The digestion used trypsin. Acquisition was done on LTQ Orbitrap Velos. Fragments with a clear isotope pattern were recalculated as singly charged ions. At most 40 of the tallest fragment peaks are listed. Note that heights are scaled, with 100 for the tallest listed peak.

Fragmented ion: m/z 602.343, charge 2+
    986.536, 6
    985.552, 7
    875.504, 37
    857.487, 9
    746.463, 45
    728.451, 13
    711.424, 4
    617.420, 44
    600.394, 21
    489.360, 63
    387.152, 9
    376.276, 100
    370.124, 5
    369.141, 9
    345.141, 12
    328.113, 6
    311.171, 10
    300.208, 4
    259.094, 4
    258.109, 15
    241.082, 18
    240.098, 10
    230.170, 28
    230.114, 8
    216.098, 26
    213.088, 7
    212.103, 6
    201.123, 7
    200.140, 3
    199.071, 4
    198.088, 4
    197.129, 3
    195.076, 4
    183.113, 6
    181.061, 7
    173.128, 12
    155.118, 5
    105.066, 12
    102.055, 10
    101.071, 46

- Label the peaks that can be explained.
  376.276 is y1 +K(+229.16), 489.360 is y2 +L, 617.420 is y3 +Q, 746.463 is y4 +E, 875.504 is y5 +E, 201.123 is b2 +LS, 600.394 is y3-NH3, 728.451 is y4-H2O, 857.487 is y5-H2O, 985.552 is y6-H2O, 986.536 is y6-NH3, 183.113 is b2-H2O, 311.171 is b3-H2O, 173.128 is a2, 198.088 is internal-SQ-H2O, 216.098 is internal-SQ, 230.114 is internal-QE-CO, 240.098 is internal-QE-H2O, 241.082 is internal-EE-H2O, 258.109 is internal-QE, 259.094 is internal-EE, 345.141 is internal-SQE, 369.141 is internal-QEE-H2O, 387.152 is internal-QEE, 101.071 is imm(Q), 102.055 is imm(E), 230.170 is whole tag

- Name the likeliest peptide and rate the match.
  LSQEEQLK(+229.16) (very high, 99%)